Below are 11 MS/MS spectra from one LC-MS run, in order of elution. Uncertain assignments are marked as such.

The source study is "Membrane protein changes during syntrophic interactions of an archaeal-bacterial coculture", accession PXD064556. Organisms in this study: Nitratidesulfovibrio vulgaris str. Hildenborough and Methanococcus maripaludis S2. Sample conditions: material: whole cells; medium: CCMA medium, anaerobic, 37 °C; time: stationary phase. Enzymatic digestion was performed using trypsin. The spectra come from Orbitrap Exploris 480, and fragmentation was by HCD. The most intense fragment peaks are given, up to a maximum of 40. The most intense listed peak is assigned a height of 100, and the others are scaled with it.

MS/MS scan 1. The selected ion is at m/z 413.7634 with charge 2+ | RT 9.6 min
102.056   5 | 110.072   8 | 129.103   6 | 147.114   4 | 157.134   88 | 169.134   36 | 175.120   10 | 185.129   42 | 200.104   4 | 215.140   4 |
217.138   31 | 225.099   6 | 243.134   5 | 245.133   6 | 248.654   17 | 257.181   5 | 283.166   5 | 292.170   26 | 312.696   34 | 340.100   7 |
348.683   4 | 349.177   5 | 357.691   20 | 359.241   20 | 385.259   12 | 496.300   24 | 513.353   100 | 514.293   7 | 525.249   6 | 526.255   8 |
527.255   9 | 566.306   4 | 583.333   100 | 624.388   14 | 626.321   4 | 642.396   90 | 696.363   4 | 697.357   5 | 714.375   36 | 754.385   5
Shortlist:
  AIEPLRK (confidence 0.80)
  other (confidence 0.20)
Peak identities:
102.056   5 <immonium E> | 110.072   8 <?> | 129.103   6 <y1-H2O> | 147.114   4 <y1> | 157.134   88 <a2> | 169.134   36 <?> | 175.120   10 <?> | 185.129   42 <b2> | 200.104   4 <?> | 215.140   4 <int IE-CO> |
217.138   31 <?> | 225.099   6 <?> | 243.134   5 <int IE> | 245.133   6 <?> | 248.654   17 <?> | 257.181   5 <y4(2+)> | 283.166   5 <?> | 292.170   26 <?> | 312.696   34 <y5-H2O(2+)> | 340.100   7 <?> |
348.683   4 <?> | 349.177   5 <?> | 357.691   20 <?> | 359.241   20 <?> | 385.259   12 <?> | 496.300   24 <?> | 513.353   100 <y4> | 514.293   7 <?> | 525.249   6 <?> | 526.255   8 <?> |
527.255   9 <?> | 566.306   4 <?> | 583.333   100 <?> | 624.388   14 <y5-H2O> | 626.321   4 <?> | 642.396   90 <y5> | 696.363   4 <?> | 697.357   5 <?> | 714.375   36 <?> | 754.385   5 <?>
Likely co-fragmented peptide: LMSHALR (2+, m/z 414.23): y1 175.120, b2 245.133, y3 359.241, y4 496.300, y5 583.333, y6 714.375

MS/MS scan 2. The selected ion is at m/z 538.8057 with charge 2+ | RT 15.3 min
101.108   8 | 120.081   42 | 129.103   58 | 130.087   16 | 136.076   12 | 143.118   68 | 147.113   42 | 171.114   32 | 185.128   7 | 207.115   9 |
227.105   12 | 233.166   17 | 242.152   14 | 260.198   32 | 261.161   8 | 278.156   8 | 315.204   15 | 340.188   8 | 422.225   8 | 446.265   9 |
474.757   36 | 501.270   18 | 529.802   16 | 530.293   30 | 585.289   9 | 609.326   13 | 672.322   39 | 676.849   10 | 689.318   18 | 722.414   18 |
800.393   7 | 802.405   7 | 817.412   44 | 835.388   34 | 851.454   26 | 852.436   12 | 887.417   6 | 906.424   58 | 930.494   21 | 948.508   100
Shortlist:
  KPELYGEIK (confidence 0.99)
Molecular formula: C50H81N11O15; Calculated mass: 1075.5914 Da; Backbone bonds with an ion: 7 of 8; From protein: Tungsten containing formylmethanofuran dehydrogenase, subunit F (fwdF, Q6LXV1)
Peak identities:
101.108   8 <a1> | 120.081   42 <?> | 129.103   58 <y1-H2O> | 130.087   16 <y1-NH3> | 136.076   12 <immonium Y> | 143.118   68 <?> | 147.113   42 <y1> | 171.114   32 <?> | 185.128   7 <?> | 207.115   9 <?> |
227.105   12 <int PE> | 233.166   17 <?> | 242.152   14 <?> | 260.198   32 <y2> | 261.161   8 <?> | 278.156   8 <?> | 315.204   15 <?> | 340.188   8 <int PEL> | 422.225   8 <?> | 446.265   9 <y4> |
474.757   36 <y8(2+)> | 501.270   18 <?> | 529.802   16 <precursor-H2O(2+)> | 530.293   30 <precursor-NH3(2+)> | 585.289   9 <?> | 609.326   13 <y5> | 672.322   39 <?> | 676.849   10 <?> | 689.318   18 <int PELYGE> | 722.414   18 <y6> |
800.393   7 <b7-NH3> | 802.405   7 <?> | 817.412   44 <b7> | 835.388   34 <?> | 851.454   26 <y7> | 852.436   12 <?> | 887.417   6 <?> | 906.424   58 <?> | 930.494   21 <b8> | 948.508   100 <y8>
Likely co-fragmented peptide: GIAYSYSSTK (2+, m/z 538.77): b2 171.114, b3 242.152, y4 422.225, y5 585.289, y6 672.322, y7 835.388, y8 906.424

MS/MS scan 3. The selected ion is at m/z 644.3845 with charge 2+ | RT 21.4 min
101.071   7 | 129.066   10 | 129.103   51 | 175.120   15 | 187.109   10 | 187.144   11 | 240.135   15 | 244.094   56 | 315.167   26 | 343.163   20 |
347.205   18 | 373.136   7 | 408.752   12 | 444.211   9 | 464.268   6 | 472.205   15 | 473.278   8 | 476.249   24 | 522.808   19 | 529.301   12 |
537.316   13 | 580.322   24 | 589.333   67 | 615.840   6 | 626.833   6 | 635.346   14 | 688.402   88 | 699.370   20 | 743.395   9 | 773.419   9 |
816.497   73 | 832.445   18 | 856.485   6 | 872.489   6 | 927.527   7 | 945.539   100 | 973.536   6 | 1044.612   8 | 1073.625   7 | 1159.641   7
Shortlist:
  TLKLSLTDTPAK (confidence 0.90)
Molecular formula: C57H102N14O19; Calculated mass: 1286.7446 Da; Backbone bonds with an ion: 3 of 11; From protein: Nif-specific regulatory protein (nifA-1, Q72AP3)
Peak identities:
101.071   7 <?> | 129.066   10 <?> | 129.103   51 <y1-H2O> | 175.120   15 <?> | 187.109   10 <?> | 187.144   11 <a2> | 240.135   15 <?> | 244.094   56 <?> | 315.167   26 <?> | 343.163   20 <?> |
347.205   18 <?> | 373.136   7 <?> | 408.752   12 <?> | 444.211   9 <?> | 464.268   6 <y9-H2O(2+)> | 472.205   15 <?> | 473.278   8 <?> | 476.249   24 <?> | 522.808   19 <?> | 529.301   12 <?> |
537.316   13 <y10(2+)> | 580.322   24 <?> | 589.333   67 <?> | 615.840   6 <?> | 626.833   6 <?> | 635.346   14 <?> | 688.402   88 <?> | 699.370   20 <?> | 743.395   9 <?> | 773.419   9 <?> |
816.497   73 <?> | 832.445   18 <y8> | 856.485   6 <?> | 872.489   6 <?> | 927.527   7 <y9-H2O> | 945.539   100 <y9> | 973.536   6 <?> | 1044.612   8 <?> | 1073.625   7 <y10> | 1159.641   7 <?>
Likely co-fragmented peptide: GADVEKVIEATR (2+, m/z 644.35): b2 129.066, y1 175.120, b3 244.094, b4 343.163, y3 347.205, b5 472.205, y4 476.249, y5 589.333, y6 688.402, b7 699.370, y7 816.497

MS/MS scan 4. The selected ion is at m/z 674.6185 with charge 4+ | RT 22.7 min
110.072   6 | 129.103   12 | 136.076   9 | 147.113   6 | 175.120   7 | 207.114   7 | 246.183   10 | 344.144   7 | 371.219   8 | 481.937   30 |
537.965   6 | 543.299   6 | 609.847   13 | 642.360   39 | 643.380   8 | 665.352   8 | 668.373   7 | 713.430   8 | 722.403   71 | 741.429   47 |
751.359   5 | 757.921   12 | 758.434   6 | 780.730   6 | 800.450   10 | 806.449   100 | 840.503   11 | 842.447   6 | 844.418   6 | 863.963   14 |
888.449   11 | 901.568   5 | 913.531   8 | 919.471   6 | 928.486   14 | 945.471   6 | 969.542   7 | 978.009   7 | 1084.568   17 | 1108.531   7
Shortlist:
  TRDVAVVVEDPAPQTTDTAVTVVRR (confidence 0.90)
Molecular formula: C114H195N35O40; Calculated mass: 2694.4301 Da; Backbone bonds with an ion: 10 of 24; From protein: DUF4139 domain-containing protein (DVU_0631, Q72EE7)
Peak identities:
110.072   6 <?> | 129.103   12 <?> | 136.076   9 <?> | 147.113   6 <?> | 175.120   7 <y1> | 207.114   7 <?> | 246.183   10 <?> | 344.144   7 <?> | 371.219   8 <b7(2+)> | 481.937   30 <y13(3+)> |
537.965   6 <y15(3+)> | 543.299   6 <?> | 609.847   13 <y11(2+)> | 642.360   39 <b6> | 643.380   8 <?> | 665.352   8 <?> | 668.373   7 <?> | 713.430   8 <a7> | 722.403   71 <y13(2+)> | 741.429   47 <b7> |
751.359   5 <?> | 757.921   12 <y14(2+)> | 758.434   6 <?> | 780.730   6 <?> | 800.450   10 <?> | 806.449   100 <y15(2+)> | 840.503   11 <b8> | 842.447   6 <?> | 844.418   6 <?> | 863.963   14 <y16(2+)> |
888.449   11 <?> | 901.568   5 <y8> | 913.531   8 <?> | 919.471   6 <y17-H2O(2+)> | 928.486   14 <y17(2+)> | 945.471   6 <?> | 969.542   7 <b9> | 978.009   7 <y18(2+)> | 1084.568   17 <b10> | 1108.531   7 <?>

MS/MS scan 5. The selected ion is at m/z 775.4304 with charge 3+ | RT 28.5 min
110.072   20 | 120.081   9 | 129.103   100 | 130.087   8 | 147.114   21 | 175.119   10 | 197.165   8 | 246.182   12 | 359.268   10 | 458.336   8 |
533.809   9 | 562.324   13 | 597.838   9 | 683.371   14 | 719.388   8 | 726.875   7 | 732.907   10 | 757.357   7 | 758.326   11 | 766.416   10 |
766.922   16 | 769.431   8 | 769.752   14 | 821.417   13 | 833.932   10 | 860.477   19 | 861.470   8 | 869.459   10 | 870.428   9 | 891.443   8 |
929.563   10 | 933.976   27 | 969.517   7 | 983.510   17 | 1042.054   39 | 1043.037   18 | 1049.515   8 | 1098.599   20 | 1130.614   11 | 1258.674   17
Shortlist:
  KIGAEIFIGHGAGNVSDAEVLVK (confidence 0.99)
Molecular formula: C104H170N28O32; Calculated mass: 2323.2536 Da; Backbone bonds with an ion: 14 of 22; From protein: UDP-N-acetylmuramate--L-alanine ligase (murC, P61678)
Peak identities:
110.072   20 <immonium H> | 120.081   9 <immonium F> | 129.103   100 <y1-H2O> | 130.087   8 <y1-NH3> | 147.114   21 <y1> | 175.119   10 <?> | 197.165   8 <?> | 246.182   12 <y2> | 359.268   10 <y3> | 458.336   8 <y4> |
533.809   9 <b10(2+)> | 562.324   13 <b11(2+)> | 597.838   9 <b12(2+)> | 683.371   14 <b14(2+)> | 719.388   8 <?> | 726.875   7 <y15(2+)> | 732.907   10 <b15(2+)> | 757.357   7 <?> | 758.326   11 <?> | 766.416   10 <?> |
766.922   16 <?> | 769.431   8 <precursor-H2O(3+)> | 769.752   14 <precursor-NH3(3+)> | 821.417   13 <?> | 833.932   10 <b17(2+)> | 860.477   19 <y8> | 861.470   8 <?> | 869.459   10 <b18(2+)> | 870.428   9 <?> | 891.443   8 <?> |
929.563   10 <?> | 933.976   27 <b19(2+)> | 969.517   7 <y19-NH3(2+)> | 983.510   17 <b20(2+)> | 1042.054   39 <y21(2+)> | 1043.037   18 <?> | 1049.515   8 <?> | 1098.599   20 <y22(2+)> | 1130.614   11 <y11> | 1258.674   17 <y13>

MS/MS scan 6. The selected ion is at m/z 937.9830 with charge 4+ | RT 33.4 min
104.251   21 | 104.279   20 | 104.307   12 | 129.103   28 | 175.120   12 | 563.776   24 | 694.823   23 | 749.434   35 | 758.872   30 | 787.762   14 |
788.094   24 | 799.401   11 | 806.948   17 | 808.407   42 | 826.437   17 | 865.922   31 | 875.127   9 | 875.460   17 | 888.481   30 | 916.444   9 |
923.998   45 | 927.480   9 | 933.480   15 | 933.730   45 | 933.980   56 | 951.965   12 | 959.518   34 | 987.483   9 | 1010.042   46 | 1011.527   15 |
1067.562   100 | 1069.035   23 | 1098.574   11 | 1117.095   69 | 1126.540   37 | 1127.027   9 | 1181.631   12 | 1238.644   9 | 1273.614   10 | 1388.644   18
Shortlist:
  RGHNFTLNADFDKVDTAAYDALVVPGGRAPEYIR (confidence 0.90)
Molecular formula: C167H254N48O51; Calculated mass: 3747.8758 Da; Backbone bonds with an ion: 14 of 33; From protein: ThiJ/PfpI family protein (DVU_0995, Q72DD4)
Peak identities:
104.251   21 <?> | 104.279   20 <?> | 104.307   12 <?> | 129.103   28 <?> | 175.120   12 <y1> | 563.776   24 <b10(2+)> | 694.823   23 <b12(2+)> | 749.434   35 <y14(2+)> | 758.872   30 <b13(2+)> | 787.762   14 <y22(3+)> |
788.094   24 <y22(3+) 13C> | 799.401   11 <b14-H2O(2+)> | 806.948   17 <y15(2+)> | 808.407   42 <b14(2+)> | 826.437   17 <b7> | 865.922   31 <b15(2+)> | 875.127   9 <y24(3+)> | 875.460   17 <y24(3+) 13C> | 888.481   30 <y16(2+)> | 916.444   9 <b16(2+)> |
923.998   45 <y17(2+)> | 927.480   9 <?> | 933.480   15 <precursor-H2O(4+)> | 933.730   45 <precursor-NH3(4+)> | 933.980   56 <precursor-NH3(4+) 13C> | 951.965   12 <b17(2+)> | 959.518   34 <y18(2+)> | 987.483   9 <b18(2+)> | 1010.042   46 <y19(2+)> | 1011.527   15 <b9> |
1067.562   100 <y20(2+)> | 1069.035   23 <?> | 1098.574   11 <y10-NH3> | 1117.095   69 <y21(2+)> | 1126.540   37 <b10> | 1127.027   9 <?> | 1181.631   12 <?> | 1238.644   9 <y23(2+)> | 1273.614   10 <b11> | 1388.644   18 <b12>

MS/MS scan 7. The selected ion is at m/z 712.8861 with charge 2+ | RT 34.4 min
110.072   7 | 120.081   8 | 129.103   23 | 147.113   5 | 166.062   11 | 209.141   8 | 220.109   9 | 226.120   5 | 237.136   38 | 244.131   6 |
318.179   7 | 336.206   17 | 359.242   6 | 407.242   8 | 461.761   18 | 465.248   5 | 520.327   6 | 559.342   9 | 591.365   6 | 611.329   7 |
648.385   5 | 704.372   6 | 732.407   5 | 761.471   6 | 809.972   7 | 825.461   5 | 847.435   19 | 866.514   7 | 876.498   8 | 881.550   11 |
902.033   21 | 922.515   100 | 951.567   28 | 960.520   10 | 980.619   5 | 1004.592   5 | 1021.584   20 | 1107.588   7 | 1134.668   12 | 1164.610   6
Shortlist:
  RLAYLDDIFGNK (confidence 0.99)
Molecular formula: C65H101N17O19; Calculated mass: 1423.7460 Da; Backbone bonds with an ion: 6 of 11; From protein: Alanine dehydrogenase (ald, Q6LX40)
Peak identities:
110.072   7 <?> | 120.081   8 <immonium F> | 129.103   23 <y1-H2O> | 147.113   5 <y1> | 166.062   11 <?> | 209.141   8 <?> | 220.109   9 <?> | 226.120   5 <?> | 237.136   38 <?> | 244.131   6 <y2-NH3> |
318.179   7 <y3> | 336.206   17 <?> | 359.242   6 <?> | 407.242   8 <?> | 461.761   18 <?> | 465.248   5 <y4> | 520.327   6 <?> | 559.342   9 <?> | 591.365   6 <?> | 611.329   7 <?> |
648.385   5 <?> | 704.372   6 <precursor-NH3(2+)> | 732.407   5 <b6> | 761.471   6 <?> | 809.972   7 <?> | 825.461   5 <?> | 847.435   19 <b7> | 866.514   7 <?> | 876.498   8 <?> | 881.550   11 <?> |
902.033   21 <?> | 922.515   100 <?> | 951.567   28 <?> | 960.520   10 <b8> | 980.619   5 <?> | 1004.592   5 <?> | 1021.584   20 <?> | 1107.588   7 <b9> | 1134.668   12 <?> | 1164.610   6 <b10>
Likely co-fragmented peptide: VHVALAGLDKLVPTLHDALR (3+, m/z 713.42): b2 237.136, b3 336.206, y3 359.242, b4 407.242, b5 520.327, b6 591.365, y5 611.329, b7 648.385, b8 761.471, y7 825.461, b9 876.498, y8 922.515, b10 1004.592, y9 1021.584, y10 1134.668

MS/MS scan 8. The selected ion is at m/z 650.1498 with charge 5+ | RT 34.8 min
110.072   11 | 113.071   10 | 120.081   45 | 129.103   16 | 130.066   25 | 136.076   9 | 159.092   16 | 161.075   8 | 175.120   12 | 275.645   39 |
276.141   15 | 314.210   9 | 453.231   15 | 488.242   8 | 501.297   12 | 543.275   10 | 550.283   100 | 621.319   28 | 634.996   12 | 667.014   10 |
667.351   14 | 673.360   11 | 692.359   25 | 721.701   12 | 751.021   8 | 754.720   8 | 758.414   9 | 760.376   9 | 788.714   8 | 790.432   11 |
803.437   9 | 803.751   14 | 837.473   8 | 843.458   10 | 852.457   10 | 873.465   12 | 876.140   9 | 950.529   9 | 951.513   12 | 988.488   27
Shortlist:
  AGFIAAHPDKSHILTLNLKDEPWAAPMFR (confidence 0.90)
Molecular formula: C150H228N40O39S; Calculated mass: 3245.6808 Da; Backbone bonds with an ion: 8 of 28; From protein: Methyl-accepting chemotaxis protein (DVU_0608, Q72EH0)
Peak identities:
110.072   11 <immonium H> | 113.071   10 <?> | 120.081   45 <immonium F> | 129.103   16 <?> | 130.066   25 <?> | 136.076   9 <?> | 159.092   16 <immonium W> | 161.075   8 <?> | 175.120   12 <y1> | 275.645   39 <y4(2+)> |
276.141   15 <?> | 314.210   9 <?> | 453.231   15 <y3> | 488.242   8 <?> | 501.297   12 <?> | 543.275   10 <?> | 550.283   100 <y4> | 621.319   28 <y5> | 634.996   12 <?> | 667.014   10 <?> |
667.351   14 <?> | 673.360   11 <b13(2+)> | 692.359   25 <y6> | 721.701   12 <?> | 751.021   8 <?> | 754.720   8 <?> | 758.414   9 <?> | 760.376   9 <?> | 788.714   8 <?> | 790.432   11 <b22(3+)> |
803.437   9 <?> | 803.751   14 <?> | 837.473   8 <?> | 843.458   10 <?> | 852.457   10 <b23(3+)> | 873.465   12 <?> | 876.140   9 <b24(3+)> | 950.529   9 <b18(2+)> | 951.513   12 <y16(2+)> | 988.488   27 <?>

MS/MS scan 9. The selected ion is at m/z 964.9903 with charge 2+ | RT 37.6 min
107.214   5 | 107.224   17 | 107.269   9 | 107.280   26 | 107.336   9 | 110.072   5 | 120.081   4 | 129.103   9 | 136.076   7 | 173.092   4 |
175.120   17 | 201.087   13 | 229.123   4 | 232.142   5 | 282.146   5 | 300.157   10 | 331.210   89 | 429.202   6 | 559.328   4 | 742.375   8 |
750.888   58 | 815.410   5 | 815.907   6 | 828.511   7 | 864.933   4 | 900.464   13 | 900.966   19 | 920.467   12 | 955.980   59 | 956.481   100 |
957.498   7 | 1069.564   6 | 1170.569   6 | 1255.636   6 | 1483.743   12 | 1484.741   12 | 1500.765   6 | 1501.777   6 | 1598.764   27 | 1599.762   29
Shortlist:
  EAVEPMWEELRLDVGR (confidence 0.99)
Molecular formula: C84H133N23O27S; Calculated mass: 1927.9462 Da; Backbone bonds with an ion: 10 of 15; From protein: Sulfite reductase, assimilatory-type (DVU_1597, Q05805)
Peak identities:
107.214   5 <?> | 107.224   17 <?> | 107.269   9 <?> | 107.280   26 <?> | 107.336   9 <?> | 110.072   5 <?> | 120.081   4 <?> | 129.103   9 <?> | 136.076   7 <?> | 173.092   4 <a2> |
175.120   17 <y1> | 201.087   13 <b2> | 229.123   4 <?> | 232.142   5 <y2> | 282.146   5 <b3-H2O> | 300.157   10 <b3> | 331.210   89 <y3> | 429.202   6 <b4> | 559.328   4 <y5> | 742.375   8 <b12(2+)> |
750.888   58 <y12(2+)> | 815.410   5 <y13(2+)> | 815.907   6 <y13(2+) 13C> | 828.511   7 <y7> | 864.933   4 <y14(2+)> | 900.464   13 <y15(2+)> | 900.966   19 <y15(2+) 13C> | 920.467   12 <?> | 955.980   59 <precursor-H2O(2+)> | 956.481   100 <precursor-NH3(2+)> |
957.498   7 <?> | 1069.564   6 <y9-NH3> | 1170.569   6 <?> | 1255.636   6 <y10-NH3> | 1483.743   12 <b12> | 1484.741   12 <b12 13C> | 1500.765   6 <y12> | 1501.777   6 <y12 13C> | 1598.764   27 <b13> | 1599.762   29 <b13 13C>

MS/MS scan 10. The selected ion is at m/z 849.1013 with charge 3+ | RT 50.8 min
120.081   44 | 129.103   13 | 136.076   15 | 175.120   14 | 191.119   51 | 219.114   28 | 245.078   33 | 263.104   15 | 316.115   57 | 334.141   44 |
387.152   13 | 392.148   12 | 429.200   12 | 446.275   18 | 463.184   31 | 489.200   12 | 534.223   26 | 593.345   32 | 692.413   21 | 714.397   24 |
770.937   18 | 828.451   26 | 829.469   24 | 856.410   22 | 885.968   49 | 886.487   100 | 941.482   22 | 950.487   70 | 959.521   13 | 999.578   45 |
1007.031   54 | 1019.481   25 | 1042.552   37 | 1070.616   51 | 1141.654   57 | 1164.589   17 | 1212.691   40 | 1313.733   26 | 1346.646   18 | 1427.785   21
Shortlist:
  VEREENVYPMVPAGAALDEMLLV (confidence 0.60)
  other (confidence 0.40)
Peak identities:
120.081   44 <?> | 129.103   13 <?> | 136.076   15 <immonium Y> | 175.120   14 <?> | 191.119   51 <?> | 219.114   28 <?> | 245.078   33 <?> | 263.104   15 <?> | 316.115   57 <?> | 334.141   44 <?> |
387.152   13 <?> | 392.148   12 <?> | 429.200   12 <?> | 446.275   18 <?> | 463.184   31 <?> | 489.200   12 <?> | 534.223   26 <?> | 593.345   32 <?> | 692.413   21 <?> | 714.397   24 <?> |
770.937   18 <?> | 828.451   26 <?> | 829.469   24 <?> | 856.410   22 <b7> | 885.968   49 <?> | 886.487   100 <?> | 941.482   22 <?> | 950.487   70 <?> | 959.521   13 <?> | 999.578   45 <?> |
1007.031   54 <?> | 1019.481   25 <b8> | 1042.552   37 <?> | 1070.616   51 <?> | 1141.654   57 <?> | 1164.589   17 <?> | 1212.691   40 <?> | 1313.733   26 <?> | 1346.646   18 <b11> | 1427.785   21 <?>

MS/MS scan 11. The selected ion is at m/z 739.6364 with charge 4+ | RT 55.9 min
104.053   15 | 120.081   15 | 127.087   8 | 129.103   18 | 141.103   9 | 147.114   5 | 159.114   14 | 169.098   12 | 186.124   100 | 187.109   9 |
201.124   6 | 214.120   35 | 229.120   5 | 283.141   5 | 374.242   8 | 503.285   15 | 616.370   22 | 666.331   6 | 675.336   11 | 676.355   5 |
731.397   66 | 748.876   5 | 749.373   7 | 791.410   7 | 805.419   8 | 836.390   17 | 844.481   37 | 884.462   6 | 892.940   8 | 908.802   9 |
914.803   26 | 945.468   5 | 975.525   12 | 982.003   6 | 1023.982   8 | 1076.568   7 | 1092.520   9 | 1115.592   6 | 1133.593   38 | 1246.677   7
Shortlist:
  NVSVDGTEKDLFKEFIGTMIDIENLK (confidence 0.90)
Molecular formula: C131H211N31O44S; Calculated mass: 2954.4947 Da; Backbone bonds with an ion: 11 of 25; From protein: A-type ATP synthase subunit C (atpC, Q6LYE9)
Peak identities:
104.053   15 <immonium M> | 120.081   15 <immonium F> | 127.087   8 <?> | 129.103   18 <y1-H2O> | 141.103   9 <?> | 147.114   5 <y1> | 159.114   14 <int VS-CO> | 169.098   12 <int VS-H2O> | 186.124   100 <a2> | 187.109   9 <int VS> |
201.124   6 <int DL-CO> | 214.120   35 <b2> | 229.120   5 <int DL> | 283.141   5 <b3-H2O> | 374.242   8 <y3> | 503.285   15 <y4> | 616.370   22 <y5> | 666.331   6 <?> | 675.336   11 <?> | 676.355   5 <?> |
731.397   66 <y6> | 748.876   5 <?> | 749.373   7 <?> | 791.410   7 <?> | 805.419   8 <?> | 836.390   17 <?> | 844.481   37 <y7> | 884.462   6 <?> | 892.940   8 <?> | 908.802   9 <?> |
914.803   26 <y24(3+)> | 945.468   5 <?> | 975.525   12 <y8> | 982.003   6 <b18-H2O(2+)> | 1023.982   8 <?> | 1076.568   7 <y9> | 1092.520   9 <?> | 1115.592   6 <y10-H2O> | 1133.593   38 <y10> | 1246.677   7 <y11>